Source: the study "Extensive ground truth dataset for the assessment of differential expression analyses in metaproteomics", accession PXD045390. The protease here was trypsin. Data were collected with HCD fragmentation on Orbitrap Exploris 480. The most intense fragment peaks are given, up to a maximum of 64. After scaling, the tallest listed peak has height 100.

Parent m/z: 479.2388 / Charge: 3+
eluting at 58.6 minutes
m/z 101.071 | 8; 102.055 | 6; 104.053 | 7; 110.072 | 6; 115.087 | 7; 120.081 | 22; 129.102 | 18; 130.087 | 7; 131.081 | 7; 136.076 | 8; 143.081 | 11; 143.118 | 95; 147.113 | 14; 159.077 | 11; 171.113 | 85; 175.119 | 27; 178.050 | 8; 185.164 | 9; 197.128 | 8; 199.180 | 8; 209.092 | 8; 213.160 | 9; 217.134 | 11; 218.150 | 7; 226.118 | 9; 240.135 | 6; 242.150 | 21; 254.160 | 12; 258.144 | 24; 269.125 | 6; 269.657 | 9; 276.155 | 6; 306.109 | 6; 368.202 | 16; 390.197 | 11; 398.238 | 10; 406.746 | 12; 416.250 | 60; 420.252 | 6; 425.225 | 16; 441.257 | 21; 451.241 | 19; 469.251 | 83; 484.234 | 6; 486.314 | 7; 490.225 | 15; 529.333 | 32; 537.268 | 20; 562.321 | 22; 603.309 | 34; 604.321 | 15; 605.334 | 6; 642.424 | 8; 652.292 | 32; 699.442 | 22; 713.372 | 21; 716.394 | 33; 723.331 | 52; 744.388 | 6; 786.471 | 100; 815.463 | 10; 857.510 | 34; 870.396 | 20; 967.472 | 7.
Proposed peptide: RPNTPFADFNEK
Certainty: 99%
Elemental formula: C64H94N18O20
Error: +3.8 ppm
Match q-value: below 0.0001
Peak identities:
- y1, 147.113
- y2, 276.155
- y3, 390.197
- y4, 537.268
- y5, 652.292
- y6, 723.331
- y7, 870.396
- y8 2+, 484.234
- b2, 254.160
- b3, 368.202
- b4, 469.251
- b6, 713.372
- y1-H2O, 129.102
- y1-NH3, 130.087
- y2-H2O, 258.144
- b4-H2O, 451.241
- a4, 441.257
- imm E, 102.055
- imm F, 120.081
Likely also present: VASGILPTAK/2 at m/z 478.79, with b2 171.113, y2 218.150, y4 416.250, y5 529.333, y7 699.442, y8 786.471, y9 857.510